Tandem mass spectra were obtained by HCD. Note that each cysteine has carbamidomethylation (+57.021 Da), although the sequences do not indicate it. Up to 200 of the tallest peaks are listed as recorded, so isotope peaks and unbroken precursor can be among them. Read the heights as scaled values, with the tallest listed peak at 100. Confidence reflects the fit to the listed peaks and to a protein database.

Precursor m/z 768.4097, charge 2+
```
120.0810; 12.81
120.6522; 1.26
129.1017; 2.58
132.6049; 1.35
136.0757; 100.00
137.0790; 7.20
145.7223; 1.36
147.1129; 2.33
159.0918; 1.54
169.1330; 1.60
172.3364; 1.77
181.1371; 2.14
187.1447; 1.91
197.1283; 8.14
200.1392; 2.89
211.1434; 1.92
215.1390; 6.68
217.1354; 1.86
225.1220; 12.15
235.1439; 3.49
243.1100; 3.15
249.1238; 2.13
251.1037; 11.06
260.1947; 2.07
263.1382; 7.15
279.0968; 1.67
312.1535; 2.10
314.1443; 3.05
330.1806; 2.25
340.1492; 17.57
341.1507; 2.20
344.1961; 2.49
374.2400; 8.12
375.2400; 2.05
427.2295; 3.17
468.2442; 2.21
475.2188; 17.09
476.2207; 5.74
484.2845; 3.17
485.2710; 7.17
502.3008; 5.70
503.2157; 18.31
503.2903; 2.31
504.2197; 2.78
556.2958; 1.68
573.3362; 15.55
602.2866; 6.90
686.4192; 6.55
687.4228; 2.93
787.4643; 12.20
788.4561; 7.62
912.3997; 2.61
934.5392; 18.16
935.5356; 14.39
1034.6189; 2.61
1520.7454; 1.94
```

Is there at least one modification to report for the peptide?
Yes, it is modified: cyclisation to pyroglutamate on the N-terminus.

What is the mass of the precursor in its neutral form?
1534.805 Da, obtained as 2 × (m/z − 1.00728).

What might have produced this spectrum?
[Gln->pyro-Glu]-QLDYVFTLAQNLK
Assignment confidence: very strong, 99%
Other possibilities: none in contention

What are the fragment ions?
m/z 147.1129: y1
m/z 260.1947: y2
m/z 374.2400: y3
m/z 502.3008: y4
m/z 573.3362: y5
m/z 686.4192: y6
m/z 787.4643: y7
m/z 934.5392: y8
m/z 225.1220: b2
m/z 340.1492: b3
m/z 503.2157: b4
m/z 602.2866: b5
m/z 129.1017: y1-H2O
m/z 484.2845: y4-H2O
m/z 485.2710: y4-NH3
m/z 197.1283: a2
m/z 312.1535: a3
m/z 475.2188: a4
m/z 187.1447: TL-CO internal
m/z 215.1390: TL internal
m/z 235.1439: YV-CO internal
m/z 243.1100: QN internal
m/z 249.1238: FT internal
m/z 251.1037: DY-CO internal
m/z 263.1382: YV internal
m/z 279.0968: DY internal
m/z 314.1443: AQN internal
m/z 427.2295: LAQN internal
m/z 120.0810: imm(F)
m/z 136.0757: imm(Y)
m/z 137.0790: imm(Y)+i
m/z 341.1507: b3+i
m/z 375.2400: y3+i
m/z 476.2207: a4+i
m/z 504.2197: b4+i
m/z 687.4228: y6+i
m/z 935.5356: y8+i

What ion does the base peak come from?
Ion imm(Y) is the peak at m/z 136.0757: the immonium ion of tyrosine.

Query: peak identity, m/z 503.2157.
That's b4 at m/z 503.2157, in other words the first 4 residues (QLDY), charge 1+.

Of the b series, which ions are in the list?
b2, b3, b4 and b5.